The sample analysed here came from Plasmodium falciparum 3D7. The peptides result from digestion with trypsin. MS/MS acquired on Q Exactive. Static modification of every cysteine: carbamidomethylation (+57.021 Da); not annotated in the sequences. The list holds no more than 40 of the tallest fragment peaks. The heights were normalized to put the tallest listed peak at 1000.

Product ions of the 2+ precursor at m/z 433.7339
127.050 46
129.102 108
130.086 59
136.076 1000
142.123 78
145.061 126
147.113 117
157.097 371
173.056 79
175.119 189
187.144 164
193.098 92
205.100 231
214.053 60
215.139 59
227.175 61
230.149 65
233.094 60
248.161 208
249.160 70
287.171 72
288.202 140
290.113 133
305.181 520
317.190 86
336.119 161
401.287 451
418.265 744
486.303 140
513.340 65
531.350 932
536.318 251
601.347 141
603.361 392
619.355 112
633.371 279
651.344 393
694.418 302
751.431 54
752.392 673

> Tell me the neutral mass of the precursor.
865.453 Da, calculated as (m/z − 1.00728) × 2.

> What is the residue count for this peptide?
The peptide is 8 residues long.

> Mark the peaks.
- 147.11: y_1
- 248.16: y_2
- 305.18: y_3
- 418.27: y_4
- 531.35: y_5
- 694.42: y_6
- 751.43: y_7
- 173.06: b_2
- 336.12: b_3
- 129.10: y_1-H2O
- 130.09: y_1-NH3
- 230.15: y_2-H2O
- 287.17: y_3-H2O
- 513.34: y_5-H2O
- 145.06: a_2
- 227.18: internal LL
- 136.08: Y immonium

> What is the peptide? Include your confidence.
DGYLLGTK (confidence 0.99)

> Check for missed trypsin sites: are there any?
No, none.

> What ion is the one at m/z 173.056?
m/z 173.056 represents b_2, namely the first 2 residues (DG), charge 1+.

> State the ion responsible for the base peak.
m/z 136.076 = Y immonium; the immonium ion of tyrosine.